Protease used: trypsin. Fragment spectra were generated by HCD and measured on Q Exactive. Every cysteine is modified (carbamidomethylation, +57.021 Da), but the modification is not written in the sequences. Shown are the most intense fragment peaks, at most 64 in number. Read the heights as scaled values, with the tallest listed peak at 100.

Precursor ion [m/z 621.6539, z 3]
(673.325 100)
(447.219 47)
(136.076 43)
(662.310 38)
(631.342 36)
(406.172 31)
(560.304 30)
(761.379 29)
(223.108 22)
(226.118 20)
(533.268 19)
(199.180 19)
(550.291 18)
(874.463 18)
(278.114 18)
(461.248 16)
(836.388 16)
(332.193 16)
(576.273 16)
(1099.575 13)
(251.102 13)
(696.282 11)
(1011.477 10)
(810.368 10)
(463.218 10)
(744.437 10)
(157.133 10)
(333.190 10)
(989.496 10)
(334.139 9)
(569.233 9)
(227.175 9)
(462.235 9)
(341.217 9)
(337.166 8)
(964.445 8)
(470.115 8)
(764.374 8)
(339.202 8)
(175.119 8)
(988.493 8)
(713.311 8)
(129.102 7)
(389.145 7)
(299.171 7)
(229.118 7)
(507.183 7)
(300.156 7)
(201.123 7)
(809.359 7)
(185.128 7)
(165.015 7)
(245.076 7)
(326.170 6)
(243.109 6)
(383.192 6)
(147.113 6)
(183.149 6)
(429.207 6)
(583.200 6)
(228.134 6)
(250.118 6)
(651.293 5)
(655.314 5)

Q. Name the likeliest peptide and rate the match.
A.
* STYIDALPQLVEAETGR | 0.98

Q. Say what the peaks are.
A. 175.119 y1 +R, 333.190 y3 +TG, 462.235 y4 +E, 533.268 y5 +A, 662.310 y6 +E, 761.379 y7 +V, 874.463 y8 +L, 1099.575 y10 +PQ, 550.291 y10(2+), 651.293 b6, 989.496 b9 +LPQ, 223.108 y4-NH3(2+), 334.139 b3-H2O, 447.219 b4-H2O, 300.156 int. IDA, 339.202 int. LPQ, 341.217 int. QLV, 463.218 int. YIDA, 136.076 imm(Y)

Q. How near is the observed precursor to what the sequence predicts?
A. The error is -1.2 ppm relative to the theoretical m/z of 621.6547.